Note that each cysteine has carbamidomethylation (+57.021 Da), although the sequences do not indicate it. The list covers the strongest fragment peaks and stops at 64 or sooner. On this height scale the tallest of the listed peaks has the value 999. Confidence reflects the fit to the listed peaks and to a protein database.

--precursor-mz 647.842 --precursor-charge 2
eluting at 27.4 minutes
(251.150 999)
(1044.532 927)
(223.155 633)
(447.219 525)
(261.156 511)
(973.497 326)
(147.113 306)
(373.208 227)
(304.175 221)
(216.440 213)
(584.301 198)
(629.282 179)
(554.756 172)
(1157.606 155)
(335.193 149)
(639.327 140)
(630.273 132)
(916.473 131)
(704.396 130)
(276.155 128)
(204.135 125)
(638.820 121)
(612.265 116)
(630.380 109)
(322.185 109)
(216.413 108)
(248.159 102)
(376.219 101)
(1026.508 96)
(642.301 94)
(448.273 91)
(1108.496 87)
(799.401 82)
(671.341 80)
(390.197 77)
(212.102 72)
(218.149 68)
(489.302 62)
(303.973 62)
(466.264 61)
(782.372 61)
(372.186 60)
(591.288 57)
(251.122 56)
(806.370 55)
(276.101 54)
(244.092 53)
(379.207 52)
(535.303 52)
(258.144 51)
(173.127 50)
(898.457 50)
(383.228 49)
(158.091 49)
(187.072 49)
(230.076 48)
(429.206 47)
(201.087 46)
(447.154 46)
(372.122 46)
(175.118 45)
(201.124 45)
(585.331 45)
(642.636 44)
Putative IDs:
* HLAGPDSQLGTAK	almost certain
Cleavages seen: 9 of 12
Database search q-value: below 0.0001
Precursor neutral mass: 1293.669 Da
Stretches of unproven order: P5-D6, S7-Q8, G10-T11
Fragment ions:
(251.150 999) (b2)
(1044.532 927) (y11)
(223.155 633) (a2)
(447.219 525) (none)
(261.156 511) (none)
(973.497 326) (y10)
(147.113 306) (y1)
(373.208 227) (none)
(304.175 221) (b3-H2O)
(216.440 213) (none)
(584.301 198) (none)
(629.282 179) (none)
(554.756 172) (none)
(1157.606 155) (y12)
(335.193 149) (none)
(639.327 140) (p-NH3++)
(630.273 132) (none)
(916.473 131) (y9)
(704.396 130) (y7)
(276.155 128) (none)
(204.135 125) (none)
(638.820 121) (none)
(612.265 116) (none)
(630.380 109) (none)
(322.185 109) (b3)
(216.413 108) (none)
(248.159 102) (none)
(376.219 101) (y4)
(1026.508 96) (y11-H2O)
(642.301 94) (none)
(448.273 91) (none)
(1108.496 87) (none)
(799.401 82) (none)
(671.341 80) (none)
(390.197 77) (none)
(212.102 72) (none)
(218.149 68) (y2)
(489.302 62) (y5)
(303.973 62) (none)
(466.264 61) (none)
(782.372 61) (none)
(372.186 60) (none)
(591.288 57) (b6)
(251.122 56) (none)
(806.370 55) (b8)
(276.101 54) (none)
(244.092 53) (none)
(379.207 52) (b4)
(535.303 52) (none)
(258.144 51) (none)
(173.127 50) (none)
(898.457 50) (y9-H2O)
(383.228 49) (none)
(158.091 49) (none)
(187.072 49) (none)
(230.076 48) (none)
(429.206 47) (none)
(201.087 46) (none)
(447.154 46) (none)
(372.122 46) (none)
(175.118 45) (none)
(201.124 45) (y2-NH3)
(585.331 45) (none)
(642.636 44) (none)

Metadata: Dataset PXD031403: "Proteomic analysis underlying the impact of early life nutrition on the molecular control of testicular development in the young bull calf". Organism: Bos taurus. The sample: material: testes parenchyma. Enzyme used for proteolysis: trypsin. Instrument: Q Exactive; fragmentation: HCD.